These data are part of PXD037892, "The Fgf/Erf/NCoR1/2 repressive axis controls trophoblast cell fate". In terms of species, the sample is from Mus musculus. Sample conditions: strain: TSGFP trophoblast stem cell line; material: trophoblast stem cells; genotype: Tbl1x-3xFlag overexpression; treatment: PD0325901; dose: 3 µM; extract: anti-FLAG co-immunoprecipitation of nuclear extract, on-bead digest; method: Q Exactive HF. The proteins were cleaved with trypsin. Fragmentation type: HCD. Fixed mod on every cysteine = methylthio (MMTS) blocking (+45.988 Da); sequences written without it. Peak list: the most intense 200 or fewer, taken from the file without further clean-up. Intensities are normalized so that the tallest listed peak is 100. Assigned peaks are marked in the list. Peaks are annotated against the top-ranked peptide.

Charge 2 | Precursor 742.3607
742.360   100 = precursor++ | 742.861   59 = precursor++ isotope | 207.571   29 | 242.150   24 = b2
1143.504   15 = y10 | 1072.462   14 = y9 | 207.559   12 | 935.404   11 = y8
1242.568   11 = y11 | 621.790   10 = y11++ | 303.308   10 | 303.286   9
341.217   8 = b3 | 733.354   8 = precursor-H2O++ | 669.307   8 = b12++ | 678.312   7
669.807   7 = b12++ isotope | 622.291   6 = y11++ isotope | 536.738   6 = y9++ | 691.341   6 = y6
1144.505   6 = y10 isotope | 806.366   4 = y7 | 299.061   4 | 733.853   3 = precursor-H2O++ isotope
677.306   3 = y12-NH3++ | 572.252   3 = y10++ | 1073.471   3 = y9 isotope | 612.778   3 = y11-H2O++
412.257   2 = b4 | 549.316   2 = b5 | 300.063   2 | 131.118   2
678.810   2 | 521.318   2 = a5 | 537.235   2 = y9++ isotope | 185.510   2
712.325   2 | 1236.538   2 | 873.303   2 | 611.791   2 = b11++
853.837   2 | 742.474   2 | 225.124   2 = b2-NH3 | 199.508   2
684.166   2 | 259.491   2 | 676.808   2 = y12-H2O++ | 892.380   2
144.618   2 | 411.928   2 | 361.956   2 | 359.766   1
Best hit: IQVAHEDSGREDK
Est. probability: 0.99
Modifications: none
Molecular formula: C60H98N20O24
Error: +0.4 ppm
Matched intensity: 76%
Bonds covered: 8 of 12
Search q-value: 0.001
Source protein: Cullin-7 (Cul7, Q8VE73)
Residues: 1319-1331
Neutral mass: 1482.707 Da
Order not shown by the fragments: I1-Q2, S8-E11